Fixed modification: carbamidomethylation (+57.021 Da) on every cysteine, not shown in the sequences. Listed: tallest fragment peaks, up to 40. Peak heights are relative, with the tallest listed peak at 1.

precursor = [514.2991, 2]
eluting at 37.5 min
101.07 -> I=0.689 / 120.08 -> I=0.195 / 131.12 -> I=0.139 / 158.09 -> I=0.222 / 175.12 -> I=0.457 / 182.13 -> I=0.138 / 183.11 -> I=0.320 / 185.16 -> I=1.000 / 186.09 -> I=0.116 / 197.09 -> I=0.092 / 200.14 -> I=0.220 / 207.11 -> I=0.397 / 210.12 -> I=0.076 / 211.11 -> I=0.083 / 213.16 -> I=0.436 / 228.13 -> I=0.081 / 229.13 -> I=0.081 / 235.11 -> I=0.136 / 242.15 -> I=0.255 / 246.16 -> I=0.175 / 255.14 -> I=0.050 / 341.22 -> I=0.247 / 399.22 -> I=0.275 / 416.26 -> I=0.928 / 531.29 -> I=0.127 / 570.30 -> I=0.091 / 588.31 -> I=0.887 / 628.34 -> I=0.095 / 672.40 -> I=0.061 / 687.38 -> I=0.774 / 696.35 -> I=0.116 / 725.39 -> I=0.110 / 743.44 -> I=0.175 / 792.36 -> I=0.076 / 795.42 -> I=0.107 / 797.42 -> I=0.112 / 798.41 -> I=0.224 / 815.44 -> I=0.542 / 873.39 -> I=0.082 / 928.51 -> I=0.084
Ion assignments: {"175.12": "y1 +R", "246.16": "y2 +A", "416.26": "y4 +GI", "531.29": "y5 +D", "588.31": "y6 +G", "687.38": "y7 +V", "815.44": "y8 +Q", "928.51": "y9 +L", "213.16": "b2 +VL", "341.22": "b3 +Q", "158.09": "y1-NH3", "229.13": "y2-NH3", "570.30": "y6-H2O", "797.42": "y8-H2O", "798.41": "y8-NH3", "399.22": "y8-H2O++", "185.16": "a2", "200.14": "internal-QV-CO", "228.13": "internal-QV", "242.15": "internal-LQ", "101.07": "Q immonium"}
Interpretation: VLQVGDGIAR
Certainty: high, 99%
Other possibilities: -
Mods: none | Share of listed intensity explained: 76% | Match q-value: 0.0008 | Observed mass: 1026.584 Da | Cleavage: one end was not made by the enzyme

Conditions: Material from Synechococcus elongatus PCC 7942 = FACHB-805 was analysed. Recorded for this sample: strain: PCC 7942; material: isolated thylakoid membranes; genotype: wild type; medium: BG11; treatment: growth light (40 µmol photons m-2 s-1); time: 14 days. Protease: trypsin. Instrument used: Q Exactive.